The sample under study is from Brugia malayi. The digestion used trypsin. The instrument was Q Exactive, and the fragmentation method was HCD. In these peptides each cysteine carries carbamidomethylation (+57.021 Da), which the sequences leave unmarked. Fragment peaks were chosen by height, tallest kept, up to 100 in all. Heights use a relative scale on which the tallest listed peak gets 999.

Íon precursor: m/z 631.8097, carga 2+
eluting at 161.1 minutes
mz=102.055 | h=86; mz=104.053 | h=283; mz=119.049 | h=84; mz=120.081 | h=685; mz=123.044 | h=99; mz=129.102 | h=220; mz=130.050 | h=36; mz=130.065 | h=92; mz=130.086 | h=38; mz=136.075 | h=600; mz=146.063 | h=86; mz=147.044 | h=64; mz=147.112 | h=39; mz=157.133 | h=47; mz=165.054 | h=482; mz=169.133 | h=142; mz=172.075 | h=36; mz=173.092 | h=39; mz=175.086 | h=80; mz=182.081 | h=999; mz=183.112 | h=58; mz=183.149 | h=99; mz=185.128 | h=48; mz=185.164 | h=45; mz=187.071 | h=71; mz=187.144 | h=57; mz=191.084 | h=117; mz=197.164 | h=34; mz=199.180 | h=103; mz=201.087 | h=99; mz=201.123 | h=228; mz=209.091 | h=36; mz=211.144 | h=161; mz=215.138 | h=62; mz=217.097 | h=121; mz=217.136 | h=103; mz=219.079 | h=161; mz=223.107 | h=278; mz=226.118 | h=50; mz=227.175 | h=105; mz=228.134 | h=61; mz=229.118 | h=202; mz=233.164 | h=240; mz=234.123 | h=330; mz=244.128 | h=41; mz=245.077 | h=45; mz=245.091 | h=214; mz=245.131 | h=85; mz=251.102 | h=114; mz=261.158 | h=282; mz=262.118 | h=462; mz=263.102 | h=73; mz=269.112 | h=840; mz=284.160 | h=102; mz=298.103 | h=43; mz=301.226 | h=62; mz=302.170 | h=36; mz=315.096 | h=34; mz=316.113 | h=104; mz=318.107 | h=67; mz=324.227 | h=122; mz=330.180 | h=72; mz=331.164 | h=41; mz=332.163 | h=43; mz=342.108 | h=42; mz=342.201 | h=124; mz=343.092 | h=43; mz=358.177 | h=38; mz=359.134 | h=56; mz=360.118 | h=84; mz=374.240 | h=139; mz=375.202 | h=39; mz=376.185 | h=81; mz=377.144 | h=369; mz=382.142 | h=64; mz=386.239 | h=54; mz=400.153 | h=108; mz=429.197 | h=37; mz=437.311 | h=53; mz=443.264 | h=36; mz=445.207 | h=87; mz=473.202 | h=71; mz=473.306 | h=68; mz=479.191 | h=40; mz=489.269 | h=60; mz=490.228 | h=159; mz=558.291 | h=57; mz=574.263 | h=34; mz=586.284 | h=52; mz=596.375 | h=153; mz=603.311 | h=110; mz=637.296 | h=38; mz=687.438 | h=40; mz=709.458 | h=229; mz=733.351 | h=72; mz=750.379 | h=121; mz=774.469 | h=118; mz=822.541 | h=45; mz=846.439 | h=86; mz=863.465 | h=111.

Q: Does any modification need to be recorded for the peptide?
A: None to report.

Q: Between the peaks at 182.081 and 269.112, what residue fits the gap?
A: Gap of 87.031 observed, consistent with residue mass 87.032 for serine (S).

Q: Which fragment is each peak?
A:
  182.081 y1+
  269.112 y2+
  400.153 y3+
  262.118 b2+
  377.144 b3+
  490.228 b4+
  603.311 b5+
  750.379 b6+
  863.465 b7+
  251.102 y2-H2O+
  382.142 y3-H2O+
  245.091 b2-NH3+
  359.134 b3-H2O+
  360.118 b3-NH3+
  473.202 b4-NH3+
  586.284 b5-NH3+
  733.351 b6-NH3+
  846.439 b7-NH3+
  234.123 a2+
  191.084 int(MS-CO)
  199.180 int(LL-CO)
  201.123 int(DL-CO)
  217.136 int(LM-CO)
  219.079 int(MS)
  227.175 int(LL)
  229.118 int(DL)
  233.164 int(LF-CO)
  245.131 int(LM)
  261.158 int(LF)
  263.102 int(FD)
  332.163 int(LMS)
  342.201 int(DLL)
  374.240 int(LLF)
  376.185 int(FDL)
  489.269 int(FDLL)
  104.053 imm M
  120.081 imm F
  136.075 imm Y

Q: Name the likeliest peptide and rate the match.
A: NFDLLFLMSY, probability 99%

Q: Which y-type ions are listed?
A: y1, y2 and y3.